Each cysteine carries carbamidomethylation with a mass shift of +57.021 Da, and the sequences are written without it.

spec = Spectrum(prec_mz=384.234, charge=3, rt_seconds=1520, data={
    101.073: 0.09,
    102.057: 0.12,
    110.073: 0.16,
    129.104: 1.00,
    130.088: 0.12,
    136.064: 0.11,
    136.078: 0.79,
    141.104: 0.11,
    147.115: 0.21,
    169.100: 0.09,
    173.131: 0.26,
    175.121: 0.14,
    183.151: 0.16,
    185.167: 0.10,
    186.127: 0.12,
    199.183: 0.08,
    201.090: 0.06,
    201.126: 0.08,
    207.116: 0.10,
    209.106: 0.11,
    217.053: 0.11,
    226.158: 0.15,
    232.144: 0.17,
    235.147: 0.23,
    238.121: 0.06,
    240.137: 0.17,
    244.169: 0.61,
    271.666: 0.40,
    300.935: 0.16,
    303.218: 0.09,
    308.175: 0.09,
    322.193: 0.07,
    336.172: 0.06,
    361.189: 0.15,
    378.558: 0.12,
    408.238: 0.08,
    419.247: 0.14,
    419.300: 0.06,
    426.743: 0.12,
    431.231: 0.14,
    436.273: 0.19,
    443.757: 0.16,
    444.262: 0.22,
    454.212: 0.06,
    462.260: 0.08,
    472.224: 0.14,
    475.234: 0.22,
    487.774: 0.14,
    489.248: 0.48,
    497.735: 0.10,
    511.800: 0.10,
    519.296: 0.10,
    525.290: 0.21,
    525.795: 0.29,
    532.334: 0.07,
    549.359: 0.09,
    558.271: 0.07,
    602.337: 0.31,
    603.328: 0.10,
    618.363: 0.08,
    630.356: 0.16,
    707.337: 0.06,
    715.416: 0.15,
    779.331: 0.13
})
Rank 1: KVAHLIQEGR (99%)
Chemical formula: C50H87N17O14
Calculated mass: 1149.6618 Da
Matched intensity: 28%
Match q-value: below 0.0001
Peak annotations:
Q immonium	101.073
E immonium	102.057
H immonium	110.073
b3-H2O²⁺	141.104
y1	175.121
y2	232.144
internal-VAH	308.175
internal-AHL	322.193
y3	361.189
p-NH3³⁺	378.558
b4-NH3	419.247
y7²⁺	426.743
b4	436.273
y8²⁺	462.260
y4-NH3	472.224
y4	489.248
y9²⁺	511.800
b5-NH3	532.334
b5	549.359
y5	602.337
y6	715.416

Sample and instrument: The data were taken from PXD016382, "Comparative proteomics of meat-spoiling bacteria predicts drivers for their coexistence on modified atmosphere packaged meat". Recorded for this sample: material: bacterial cells; medium: meat simulation medium; time: exponential growth phase. Digestion: trypsin. The measurements used Q Exactive HF-X as the mass spectrometer and HCD for fragmentation.